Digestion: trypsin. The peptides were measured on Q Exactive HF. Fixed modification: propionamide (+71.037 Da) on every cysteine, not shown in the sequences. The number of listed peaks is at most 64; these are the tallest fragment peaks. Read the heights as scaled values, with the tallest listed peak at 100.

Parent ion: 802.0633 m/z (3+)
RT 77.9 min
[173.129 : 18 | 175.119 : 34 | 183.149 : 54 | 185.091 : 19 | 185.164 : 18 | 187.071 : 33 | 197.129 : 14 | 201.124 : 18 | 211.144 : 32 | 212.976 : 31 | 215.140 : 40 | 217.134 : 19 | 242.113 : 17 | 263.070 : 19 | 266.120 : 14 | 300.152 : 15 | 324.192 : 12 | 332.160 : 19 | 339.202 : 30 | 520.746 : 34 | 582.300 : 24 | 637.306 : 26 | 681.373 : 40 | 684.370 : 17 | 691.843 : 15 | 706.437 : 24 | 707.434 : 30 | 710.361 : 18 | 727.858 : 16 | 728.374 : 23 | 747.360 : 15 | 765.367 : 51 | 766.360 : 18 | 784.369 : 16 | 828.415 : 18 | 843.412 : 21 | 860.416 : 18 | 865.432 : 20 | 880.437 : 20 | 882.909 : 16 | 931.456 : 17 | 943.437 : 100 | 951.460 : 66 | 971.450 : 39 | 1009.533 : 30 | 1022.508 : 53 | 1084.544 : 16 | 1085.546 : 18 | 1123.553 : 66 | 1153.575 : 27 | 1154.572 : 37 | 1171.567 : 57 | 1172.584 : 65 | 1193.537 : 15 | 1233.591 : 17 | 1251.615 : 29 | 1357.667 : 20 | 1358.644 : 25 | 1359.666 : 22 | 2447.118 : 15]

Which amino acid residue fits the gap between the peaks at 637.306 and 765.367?
The separation is 128.061, consistent with glutamine (Q) at residue mass 128.059.

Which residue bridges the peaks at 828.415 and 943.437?
A difference of 115.022 is observed; it matches aspartate (D), residue mass 115.027.

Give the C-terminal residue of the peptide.
It is arginine (R).

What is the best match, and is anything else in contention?
HLM[+15.9949]ALVM[+15.9949]DPLQTASVQWFER
Chance of being right: 0.99

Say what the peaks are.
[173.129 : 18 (unknown) | 175.119 : 34 (y1) | 183.149 : 54 (unknown) | 185.091 : 19 (unknown) | 185.164 : 18 (unknown) | 187.071 : 33 (unknown) | 197.129 : 14 (unknown) | 201.124 : 18 (unknown) | 211.144 : 32 (unknown) | 212.976 : 31 (unknown) | 215.140 : 40 (unknown) | 217.134 : 19 (unknown) | 242.113 : 17 (unknown) | 263.070 : 19 (unknown) | 266.120 : 14 (unknown) | 300.152 : 15 (unknown) | 324.192 : 12 (unknown) | 332.160 : 19 (unknown) | 339.202 : 30 (PLQ internal) | 520.746 : 34 (b9²⁺) | 582.300 : 24 (b5) | 637.306 : 26 (y4) | 681.373 : 40 (b6) | 684.370 : 17 (unknown) | 691.843 : 15 (b12²⁺) | 706.437 : 24 (unknown) | 707.434 : 30 (unknown) | 710.361 : 18 (unknown) | 727.858 : 16 (unknown) | 728.374 : 23 (unknown) | 747.360 : 15 (y5-H2O) | 765.367 : 51 (y5) | 766.360 : 18 (unknown) | 784.369 : 16 (unknown) | 828.415 : 18 (b7) | 843.412 : 21 (unknown) | 860.416 : 18 (unknown) | 865.432 : 20 (unknown) | 880.437 : 20 (unknown) | 882.909 : 16 (unknown) | 931.456 : 17 (unknown) | 943.437 : 100 (b8) | 951.460 : 66 (y7) | 971.450 : 39 (unknown) | 1009.533 : 30 (unknown) | 1022.508 : 53 (y8) | 1084.544 : 16 (unknown) | 1085.546 : 18 (unknown) | 1123.553 : 66 (y9) | 1153.575 : 27 (b10) | 1154.572 : 37 (b10 13C) | 1171.567 : 57 (unknown) | 1172.584 : 65 (unknown) | 1193.537 : 15 (unknown) | 1233.591 : 17 (y10-H2O) | 1251.615 : 29 (y10) | 1357.667 : 20 (unknown) | 1358.644 : 25 (unknown) | 1359.666 : 22 (unknown) | 2447.118 : 15 (unknown)]

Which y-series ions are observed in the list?
y1, y4, y5, y7, y8, y9 and y10.

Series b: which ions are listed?
b5, b6, b7, b8, b9, b10 and b12.

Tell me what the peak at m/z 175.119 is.
Identity of m/z 175.119: y1 - the last residue (R), charge 1+.

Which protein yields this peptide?
Adenylosuccinate lyase (ADSL, A3KN12), residues 316 to 335.